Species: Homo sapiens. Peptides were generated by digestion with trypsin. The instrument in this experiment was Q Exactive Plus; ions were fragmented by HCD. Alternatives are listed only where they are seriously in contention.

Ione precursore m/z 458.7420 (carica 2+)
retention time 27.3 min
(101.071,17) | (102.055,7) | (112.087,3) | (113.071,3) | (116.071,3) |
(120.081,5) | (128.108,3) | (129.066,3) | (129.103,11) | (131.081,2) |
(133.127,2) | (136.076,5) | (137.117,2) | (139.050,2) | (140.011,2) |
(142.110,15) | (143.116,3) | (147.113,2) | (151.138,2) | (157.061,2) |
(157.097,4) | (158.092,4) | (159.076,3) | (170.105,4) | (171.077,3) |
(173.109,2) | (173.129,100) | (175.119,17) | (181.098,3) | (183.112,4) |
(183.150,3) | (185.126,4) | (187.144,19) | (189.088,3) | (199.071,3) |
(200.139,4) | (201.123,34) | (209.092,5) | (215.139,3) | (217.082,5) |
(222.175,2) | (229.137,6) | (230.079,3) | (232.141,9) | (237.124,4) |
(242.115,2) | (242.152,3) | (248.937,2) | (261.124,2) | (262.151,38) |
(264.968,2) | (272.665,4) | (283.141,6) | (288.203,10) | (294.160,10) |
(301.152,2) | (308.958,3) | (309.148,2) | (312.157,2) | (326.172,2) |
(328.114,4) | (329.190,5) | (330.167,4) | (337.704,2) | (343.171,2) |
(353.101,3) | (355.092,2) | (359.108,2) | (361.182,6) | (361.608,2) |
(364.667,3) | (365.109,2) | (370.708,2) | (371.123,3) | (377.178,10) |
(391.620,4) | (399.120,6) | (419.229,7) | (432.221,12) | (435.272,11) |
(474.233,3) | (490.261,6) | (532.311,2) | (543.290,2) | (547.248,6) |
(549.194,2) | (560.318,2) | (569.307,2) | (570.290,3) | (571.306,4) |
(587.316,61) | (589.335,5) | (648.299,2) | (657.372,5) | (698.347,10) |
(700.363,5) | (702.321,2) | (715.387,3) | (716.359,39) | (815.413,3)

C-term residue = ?
Arginine, i.e. R.

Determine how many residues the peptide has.
Residues: 8.

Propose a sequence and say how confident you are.
TVEPLDSR
Confidence: 99%
Could also be: none close

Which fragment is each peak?
immonium E (102.055), immonium R-NH3 (112.087), y1-NH3 (158.092), a2 (173.129), y1 (175.119), b2-H2O (183.112), b2 (201.123), y4-NH3++ (237.124), y2 (262.151), y5++ (294.160), b3-H2O (312.157), int(VEP) (326.172), b3 (330.167), y3 (377.178), y4 (490.261), y5-H2O (569.307), y5-NH3 (570.290), y5 (587.316), y6-H2O (698.347), y6 (716.359)

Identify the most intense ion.
Peak at m/z 173.129, assigned a2: the first 2 residues (TV), charge 1+, minus CO.

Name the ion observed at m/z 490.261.
The ion y4 accounts for m/z 490.261: the last 4 residues (LDSR), charge 1+.